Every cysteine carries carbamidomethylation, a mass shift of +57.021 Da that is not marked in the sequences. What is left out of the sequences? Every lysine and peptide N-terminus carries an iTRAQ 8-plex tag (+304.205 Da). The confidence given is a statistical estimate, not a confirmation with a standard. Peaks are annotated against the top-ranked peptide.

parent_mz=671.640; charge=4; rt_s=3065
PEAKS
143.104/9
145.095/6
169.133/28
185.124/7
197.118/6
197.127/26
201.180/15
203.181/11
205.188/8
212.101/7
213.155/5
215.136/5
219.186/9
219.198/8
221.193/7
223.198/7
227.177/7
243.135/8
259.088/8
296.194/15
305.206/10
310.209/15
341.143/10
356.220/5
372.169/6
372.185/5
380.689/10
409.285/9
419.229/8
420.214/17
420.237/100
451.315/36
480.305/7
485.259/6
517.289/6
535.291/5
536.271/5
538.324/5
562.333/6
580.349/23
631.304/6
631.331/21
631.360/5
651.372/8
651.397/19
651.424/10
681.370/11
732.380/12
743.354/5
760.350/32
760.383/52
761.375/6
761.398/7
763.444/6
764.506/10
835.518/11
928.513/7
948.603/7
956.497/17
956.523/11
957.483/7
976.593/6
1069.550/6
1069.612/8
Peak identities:
internal PVV: 296.19
internal PVL: 310.21
internal PNE: 341.14
b1: 420.24
y1: 451.32
internal LLEE: 485.26
b2: 517.29
y2: 580.35
b3: 631.33
y3: 651.40
a4: 732.38
b4-NH3: 743.35
b4: 760.38
y5: 835.52
y6: 948.60
b6: 956.50
Call: DPNEPVLLEEPVVLALAEK
Assignment confidence: high, 99%
Other possibilities: -
PTMs: only the fixed ones
Matched intensity: 45%
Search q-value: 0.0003
Protein: Aldo-keto reductase family 1 member A1 (AKR1A1, A0ABI8A098)
Location: 228-246
Taxon: Felis catus
Residues whose order the peaks leave open: P5-V6, L7-V13, A15-L16

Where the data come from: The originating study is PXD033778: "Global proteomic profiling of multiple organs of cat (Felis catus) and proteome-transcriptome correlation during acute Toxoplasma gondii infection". Biological source: Felis catus. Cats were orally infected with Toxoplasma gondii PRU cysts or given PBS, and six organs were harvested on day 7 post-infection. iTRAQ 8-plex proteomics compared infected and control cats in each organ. The sample: time: 7 days post-infection. The proteins were cleaved with trypsin. Mass spectrometer used: TripleTOF 5600.